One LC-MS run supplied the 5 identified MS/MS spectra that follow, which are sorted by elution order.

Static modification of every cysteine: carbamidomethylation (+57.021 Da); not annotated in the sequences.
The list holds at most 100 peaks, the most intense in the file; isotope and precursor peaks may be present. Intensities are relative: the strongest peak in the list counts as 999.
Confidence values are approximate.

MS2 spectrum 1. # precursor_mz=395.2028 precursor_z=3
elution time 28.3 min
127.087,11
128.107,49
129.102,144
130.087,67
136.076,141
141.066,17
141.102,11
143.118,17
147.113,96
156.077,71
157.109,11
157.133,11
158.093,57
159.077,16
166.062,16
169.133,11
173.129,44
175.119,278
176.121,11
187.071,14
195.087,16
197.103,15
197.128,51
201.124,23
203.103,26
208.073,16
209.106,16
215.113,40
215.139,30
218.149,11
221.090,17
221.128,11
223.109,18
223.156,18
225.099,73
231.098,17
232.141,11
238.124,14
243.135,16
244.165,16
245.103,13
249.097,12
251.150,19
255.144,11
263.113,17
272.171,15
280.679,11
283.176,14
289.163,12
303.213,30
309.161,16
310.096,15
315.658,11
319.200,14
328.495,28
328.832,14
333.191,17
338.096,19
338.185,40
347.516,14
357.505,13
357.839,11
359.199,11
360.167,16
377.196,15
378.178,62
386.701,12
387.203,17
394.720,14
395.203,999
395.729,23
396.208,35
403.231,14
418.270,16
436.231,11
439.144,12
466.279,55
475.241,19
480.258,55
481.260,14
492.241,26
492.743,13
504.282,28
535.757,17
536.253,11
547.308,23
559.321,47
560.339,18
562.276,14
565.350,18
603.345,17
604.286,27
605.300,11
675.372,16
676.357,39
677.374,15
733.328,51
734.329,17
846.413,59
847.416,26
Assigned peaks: 175.119 is y1, 475.241 is y3, 238.124 is y3(2+), 604.286 is y4, 733.328 is y5, 492.241 is y7(2+), 328.495 is y7(3+), 535.757 is y8(2+), 357.505 is y8(3+), 201.124 is b2, 338.185 is b3, 846.413 is b7, 157.109 is y1-H2O, 158.093 is y1-NH3, 173.129 is a2, 395.203 is precursor(3+), 136.076 is imm Y, 176.121 is y1 13C, 328.832 is y7(3+) 13C, 357.839 is y8(3+) 13C, 492.743 is y7(2+) 13C, 734.329 is y5 13C, 847.416 is b7 13C
Ranking:
* ISHLEEHYR, probability 0.90
Mods: none | Precursor mass error: +7.1 ppm | Cleavages seen: 8 of 8

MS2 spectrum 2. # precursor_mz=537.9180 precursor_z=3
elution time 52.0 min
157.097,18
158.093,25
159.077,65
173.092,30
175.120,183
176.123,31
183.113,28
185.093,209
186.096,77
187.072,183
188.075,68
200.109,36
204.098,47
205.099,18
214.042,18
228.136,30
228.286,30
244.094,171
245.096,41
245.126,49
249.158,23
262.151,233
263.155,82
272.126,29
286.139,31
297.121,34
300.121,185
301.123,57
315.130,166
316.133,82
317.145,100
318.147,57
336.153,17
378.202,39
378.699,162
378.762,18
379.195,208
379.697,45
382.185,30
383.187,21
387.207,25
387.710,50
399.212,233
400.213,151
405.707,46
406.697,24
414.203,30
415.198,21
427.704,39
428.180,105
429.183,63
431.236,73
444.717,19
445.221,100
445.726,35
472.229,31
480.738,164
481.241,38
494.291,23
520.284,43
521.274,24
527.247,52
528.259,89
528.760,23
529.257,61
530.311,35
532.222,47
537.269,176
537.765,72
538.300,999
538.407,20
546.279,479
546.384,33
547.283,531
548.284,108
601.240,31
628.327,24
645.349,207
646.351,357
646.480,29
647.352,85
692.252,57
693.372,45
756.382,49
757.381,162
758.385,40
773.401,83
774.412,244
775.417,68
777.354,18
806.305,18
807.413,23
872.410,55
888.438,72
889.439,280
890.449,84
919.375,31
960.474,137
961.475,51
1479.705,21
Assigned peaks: 175.120 is y1, 431.236 is y3, 530.311 is y4, 693.372 is y5, 807.413 is y6, 532.222 is b4, 692.252 is b5, 919.375 is b7, 158.093 is y1-NH3, 414.203 is y3-NH3, 1479.705 is y11-NH3, 176.123 is y1 13C
Ranking:
* DRMECLNYVQQR, probability 0.90
Mods: only the fixed ones | Precursor mass error: +1.8 ppm | Cleavages seen: 7 of 11 | Protein match: Transferrin (692564, O97158) | Protein positions: 56-67

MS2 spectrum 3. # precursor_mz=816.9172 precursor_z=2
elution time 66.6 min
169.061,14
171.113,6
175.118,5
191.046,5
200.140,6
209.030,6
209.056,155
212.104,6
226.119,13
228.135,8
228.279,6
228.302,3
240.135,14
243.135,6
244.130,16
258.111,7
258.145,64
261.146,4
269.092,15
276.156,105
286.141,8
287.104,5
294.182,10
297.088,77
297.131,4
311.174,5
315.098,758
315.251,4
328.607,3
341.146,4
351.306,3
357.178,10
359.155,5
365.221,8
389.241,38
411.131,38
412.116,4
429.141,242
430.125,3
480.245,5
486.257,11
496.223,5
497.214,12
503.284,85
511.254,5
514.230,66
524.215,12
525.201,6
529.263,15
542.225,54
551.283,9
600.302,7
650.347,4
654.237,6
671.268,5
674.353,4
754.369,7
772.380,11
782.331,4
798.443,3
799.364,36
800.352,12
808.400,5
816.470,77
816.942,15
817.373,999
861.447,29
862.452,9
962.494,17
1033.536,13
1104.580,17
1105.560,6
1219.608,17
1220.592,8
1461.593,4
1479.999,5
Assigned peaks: 294.182 is y2, 365.221 is y3, 480.245 is y4, 551.283 is y5, 650.347 is y6, 861.447 is y8, 962.494 is y9, 1033.536 is y10, 1104.580 is y11, 1219.608 is y12, 674.353 is y13(2+), 171.113 is b2, 286.141 is b3, 529.263 is b5, 600.302 is b6, 772.380 is b8, 511.254 is b5-H2O, 754.369 is b8-H2O, 258.145 is a3, 808.400 is precursor-NH3(2+), 862.452 is y8 13C
Ranking:
* GLDKDAATPNVADAFK, probability 0.90
Mods: none | Precursor mass error: +2.7 ppm | Cleavages seen: 12 of 15 | Protein match: CRAL-TRIO domain-containing protein (A0A8R2AJ51) | Protein positions: 120-135

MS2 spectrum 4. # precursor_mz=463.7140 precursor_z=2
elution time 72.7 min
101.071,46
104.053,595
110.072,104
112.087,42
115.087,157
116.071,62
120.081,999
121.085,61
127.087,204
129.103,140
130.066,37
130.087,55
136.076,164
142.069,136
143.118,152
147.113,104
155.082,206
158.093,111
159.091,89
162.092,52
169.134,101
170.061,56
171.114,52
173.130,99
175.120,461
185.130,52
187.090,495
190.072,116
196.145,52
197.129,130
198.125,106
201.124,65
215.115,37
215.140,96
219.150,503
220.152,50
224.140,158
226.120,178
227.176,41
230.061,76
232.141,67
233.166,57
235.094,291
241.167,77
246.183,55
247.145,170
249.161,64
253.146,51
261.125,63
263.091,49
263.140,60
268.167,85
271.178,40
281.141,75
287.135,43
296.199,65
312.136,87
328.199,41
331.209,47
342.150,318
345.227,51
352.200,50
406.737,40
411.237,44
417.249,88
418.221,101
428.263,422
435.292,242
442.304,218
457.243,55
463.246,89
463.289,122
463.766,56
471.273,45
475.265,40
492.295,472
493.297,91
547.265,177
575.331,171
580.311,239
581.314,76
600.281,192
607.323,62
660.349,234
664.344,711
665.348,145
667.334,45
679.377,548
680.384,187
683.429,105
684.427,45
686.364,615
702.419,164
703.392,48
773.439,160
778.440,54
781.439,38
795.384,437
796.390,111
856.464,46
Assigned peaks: 175.120 is y1, 345.227 is y3, 492.295 is y4, 607.323 is y5, 664.344 is y6, 795.384 is y7, 263.091 is b2, 158.093 is y1-NH3, 271.178 is y2-NH3, 328.199 is y3-NH3, 475.265 is y4-NH3, 235.094 is a2, 104.053 is imm M, 112.087 is imm R-NH3, 120.081 is imm F, 121.085 is imm F 13C, 493.297 is y4 13C, 665.348 is y6 13C, 796.390 is y7 13C
Ranking:
* MMGDFGLR, probability 0.99
Mods: none | Precursor mass error: -1.7 ppm | Cleavages seen: 6 of 7
Probable second peptide in the scan: GPLIEGWR (2+, m/z 464.26): 155.082 is b2, 268.167 is b3, 418.221 is y3, 547.265 is y4, 660.349 is y5, 773.439 is y6

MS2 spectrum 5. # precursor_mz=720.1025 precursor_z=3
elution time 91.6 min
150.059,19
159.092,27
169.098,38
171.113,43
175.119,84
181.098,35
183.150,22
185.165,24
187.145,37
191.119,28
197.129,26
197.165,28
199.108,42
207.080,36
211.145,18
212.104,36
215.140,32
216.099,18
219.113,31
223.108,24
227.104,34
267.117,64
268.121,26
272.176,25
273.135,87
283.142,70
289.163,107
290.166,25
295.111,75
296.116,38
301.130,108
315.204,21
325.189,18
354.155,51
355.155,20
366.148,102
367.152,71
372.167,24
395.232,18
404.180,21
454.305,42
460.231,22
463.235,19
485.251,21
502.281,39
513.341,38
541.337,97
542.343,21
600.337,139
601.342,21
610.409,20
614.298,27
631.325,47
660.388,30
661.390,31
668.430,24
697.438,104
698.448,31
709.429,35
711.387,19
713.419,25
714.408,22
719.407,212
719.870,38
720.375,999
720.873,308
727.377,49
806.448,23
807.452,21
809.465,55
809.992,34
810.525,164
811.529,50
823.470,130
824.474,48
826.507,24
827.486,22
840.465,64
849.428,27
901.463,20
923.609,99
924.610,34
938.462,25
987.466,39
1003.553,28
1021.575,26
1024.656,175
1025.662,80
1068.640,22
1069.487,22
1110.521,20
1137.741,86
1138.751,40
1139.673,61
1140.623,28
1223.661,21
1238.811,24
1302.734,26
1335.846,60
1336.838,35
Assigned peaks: 454.305 is y4, 610.409 is y5, 697.438 is y6, 810.525 is y7, 923.609 is y8, 1024.656 is y9, 1137.741 is y10, 1335.846 is y12, 668.430 is y12(2+), 541.337 is b5, 709.429 is b7, 823.470 is b8, 1021.575 is b10, 806.448 is b8-NH3, 1003.553 is b10-H2O, 502.281 is b10-H2O(2+), 513.341 is a5, 283.142 is int PAN, 542.343 is b5 13C, 807.452 is b8-NH3 13C, 811.529 is y7 13C, 824.474 is b8 13C, 924.610 is y8 13C, 1025.662 is y9 13C, 1138.751 is y10 13C, 1336.838 is y12 13C
Ranking:
* KIEGLPANPTLTLISRPPIK, probability 0.99
Mods: none | Precursor mass error: -1.3 ppm | Cleavages seen: 10 of 19
Probable second peptide in the scan: HYALELIPNLEK (2+, m/z 720.40): 301.130 is b2, 372.167 is b3, 485.251 is b4, 600.337 is y5, 614.298 is b5, 713.419 is y6, 727.377 is b6, 826.507 is y7, 840.465 is b7, 1068.640 is y9, 1139.673 is y10, 1302.734 is y11

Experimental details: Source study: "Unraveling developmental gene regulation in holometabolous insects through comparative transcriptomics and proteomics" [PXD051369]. In terms of species, the sample is from Bombyx mori. Sample details: material: whole animal; time: pupa, day 3 post-pupation; stage: pupa. The protein sample was treated with trypsin for digestion. Instrument used: Orbitrap Exploris 480. Fragmentation used: HCD.